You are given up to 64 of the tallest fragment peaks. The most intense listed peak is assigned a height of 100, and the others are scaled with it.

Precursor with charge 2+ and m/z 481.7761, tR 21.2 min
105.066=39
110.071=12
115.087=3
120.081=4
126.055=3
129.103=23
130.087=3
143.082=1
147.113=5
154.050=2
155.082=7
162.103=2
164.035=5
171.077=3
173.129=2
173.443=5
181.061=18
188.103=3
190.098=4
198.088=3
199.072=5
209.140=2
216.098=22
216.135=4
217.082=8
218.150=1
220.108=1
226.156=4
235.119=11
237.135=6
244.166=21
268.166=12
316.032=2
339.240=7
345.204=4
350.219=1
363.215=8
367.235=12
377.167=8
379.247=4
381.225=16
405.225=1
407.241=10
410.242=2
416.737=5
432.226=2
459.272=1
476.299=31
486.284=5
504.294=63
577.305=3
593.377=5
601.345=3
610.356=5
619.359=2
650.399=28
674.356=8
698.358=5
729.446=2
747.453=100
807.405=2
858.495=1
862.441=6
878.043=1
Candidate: SQPGLVHPK
ID confidence: 99%
Alternative assignments: n/a
Modifications: none; Formula: C43H71N13O12; Monoisotopic mass: 961.5345 Da; Bonds covered: 6 of 8; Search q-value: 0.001; Source protein: Delta(24)-sterol reductase (DHCR24, Q15392); Residues: 419-427; Protein's organism: Homo sapiens; Residues whose order the peaks leave open: S1-Q2, L5-V6
Ions assigned: 110.07: H immonium, 129.10: y1-H2O, 130.09: y1-NH3, 147.11: y1, 188.10: a2, 198.09: b2-H2O, 199.07: b2-NH3, 216.10: b2, 226.16: y2-H2O, 244.17: y2, 268.17: int(PGL), 350.22: int(LVH), 363.22: y3-H2O, 367.24: int(PGLV), 381.23: y3, 407.24: int(GLVH), 504.29: int(PGLVH), 593.38: y5, 601.35: int(PGLVHP), 650.40: y6, 747.45: y7

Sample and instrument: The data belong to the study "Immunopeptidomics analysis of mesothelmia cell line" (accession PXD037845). The sample was prepared from Homo sapiens. HLA class I immunopeptidome of a patient-derived epithelioid mesothelioma cell line, explored to find candidate tumor antigens (cancer testis antigens, endogenous retrovirus-derived and modified peptides) for vaccines. HLA-I peptides were immunoprecipitated from one cell line and fractionated into 10 pooled RP-HPLC fractions, each analysed by LC-MS/MS. No protease step here; the peptides were measured undigested. What were the spectra measured on? Orbitrap Fusion.